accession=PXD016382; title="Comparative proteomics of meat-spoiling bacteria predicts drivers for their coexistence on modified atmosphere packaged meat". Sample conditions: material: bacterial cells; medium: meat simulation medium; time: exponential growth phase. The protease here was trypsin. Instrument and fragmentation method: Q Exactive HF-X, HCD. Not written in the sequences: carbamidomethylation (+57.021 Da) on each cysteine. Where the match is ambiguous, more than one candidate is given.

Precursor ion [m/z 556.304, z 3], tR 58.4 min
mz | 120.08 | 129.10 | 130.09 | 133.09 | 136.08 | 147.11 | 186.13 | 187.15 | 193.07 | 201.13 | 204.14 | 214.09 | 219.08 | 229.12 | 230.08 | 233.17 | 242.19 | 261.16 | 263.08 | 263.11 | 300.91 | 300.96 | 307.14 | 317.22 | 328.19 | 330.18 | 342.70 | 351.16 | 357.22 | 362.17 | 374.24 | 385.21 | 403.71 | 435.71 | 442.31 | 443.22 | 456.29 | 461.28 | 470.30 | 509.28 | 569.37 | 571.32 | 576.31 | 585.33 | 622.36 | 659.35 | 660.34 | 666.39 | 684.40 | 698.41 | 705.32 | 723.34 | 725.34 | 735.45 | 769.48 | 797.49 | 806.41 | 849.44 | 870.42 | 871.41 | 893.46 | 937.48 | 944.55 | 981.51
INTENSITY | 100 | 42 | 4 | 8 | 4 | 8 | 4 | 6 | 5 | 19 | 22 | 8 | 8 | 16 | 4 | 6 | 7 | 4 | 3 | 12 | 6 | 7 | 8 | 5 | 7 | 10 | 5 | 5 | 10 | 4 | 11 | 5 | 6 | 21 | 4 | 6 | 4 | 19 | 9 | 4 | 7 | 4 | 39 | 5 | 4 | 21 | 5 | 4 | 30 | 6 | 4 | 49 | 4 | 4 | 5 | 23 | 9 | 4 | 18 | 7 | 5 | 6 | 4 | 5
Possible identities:
- LKDIVDLFM(ox)DSGLGK | 99%
Calculated monoisotopic mass: 1665.8648 Da | Cleavages seen: 13 of 14 | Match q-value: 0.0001 | Measured neutral mass: 1665.890 Da
Peaks accounted for:
y1 +K 147.11
y2 +G 204.14
y3 +L 317.22
y4 +G 374.24
y5 +S 461.28
y6 +D 576.31
y7 +M(ox) 723.34
y7^2 362.17
y8 +F 870.42
y8^2 435.71
b2 +LK 242.19
b3 +D 357.22
b4 +I 470.30
b5 +V 569.37
b6 +D 684.40
b6^2 342.70
b7 +L 797.49
b8 +F 944.55
y1-18 129.10
y1-17 130.09
y2-18 186.13
y7-64 659.35
y7-64^2 330.18
y8-64 806.41
y8-64^2 403.71
b6-18 666.39
a4 442.31
int DI-28 201.13
int DI 229.12
int LF-28 233.17
int LF 261.16
int M(ox)D 263.08
int DIV 328.19
int DIVD 443.22
int KDIV 456.29
imm. F 120.08